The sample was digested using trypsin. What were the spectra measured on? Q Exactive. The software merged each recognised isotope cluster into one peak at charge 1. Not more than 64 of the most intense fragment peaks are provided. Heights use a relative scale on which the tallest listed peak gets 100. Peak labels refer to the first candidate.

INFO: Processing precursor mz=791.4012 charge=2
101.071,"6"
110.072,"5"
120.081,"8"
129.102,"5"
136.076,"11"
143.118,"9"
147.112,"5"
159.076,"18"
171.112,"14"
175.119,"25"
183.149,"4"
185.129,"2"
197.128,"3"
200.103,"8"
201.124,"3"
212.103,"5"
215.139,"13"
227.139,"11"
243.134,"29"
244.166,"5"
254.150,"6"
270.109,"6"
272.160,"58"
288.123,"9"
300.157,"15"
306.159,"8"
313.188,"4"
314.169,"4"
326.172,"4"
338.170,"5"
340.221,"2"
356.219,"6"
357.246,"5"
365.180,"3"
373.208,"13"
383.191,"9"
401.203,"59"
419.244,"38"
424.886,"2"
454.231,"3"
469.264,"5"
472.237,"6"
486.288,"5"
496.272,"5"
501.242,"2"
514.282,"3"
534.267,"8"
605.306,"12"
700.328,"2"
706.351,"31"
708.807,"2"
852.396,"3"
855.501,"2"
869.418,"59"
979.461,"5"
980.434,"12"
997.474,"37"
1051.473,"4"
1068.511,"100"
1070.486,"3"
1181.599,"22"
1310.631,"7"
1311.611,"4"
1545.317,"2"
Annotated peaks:
175.12,y1+ +R
306.16,y2+ +M
419.24,y3+ +I
534.27,y4+ +D
605.31,y5+ +A
706.35,y6+ +T
869.42,y7+ +Y
997.47,y8+ +Q
1068.51,y9+ +A
1181.60,y10+ +I
1310.63,y11+ +E
159.08,b2+ +TG
272.16,b3+ +L
401.20,b4+ +E
514.28,b5+ +I
852.40,y7-NH3+
979.46,y8-H2O+
254.15,b3-H2O+
383.19,b4-H2O+
496.27,b5-H2O+
244.17,a3+
373.21,a4+
486.29,a5+
143.12,internal GL-CO
171.11,internal GL
185.13,internal IA
200.10,internal AQ
215.14,internal LE-CO
243.13,internal LE
300.16,internal GLE
313.19,internal IAQ
314.17,internal EIA
356.22,internal LEI
101.07,Imm-Q
136.08,Imm-Y
Best candidate: TGLEIAQYTADIMR [confident]
PTMs: none | Mass error: +0.6 ppm | Matched intensity: 83% | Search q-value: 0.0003 | Observed mass: 1580.788 Da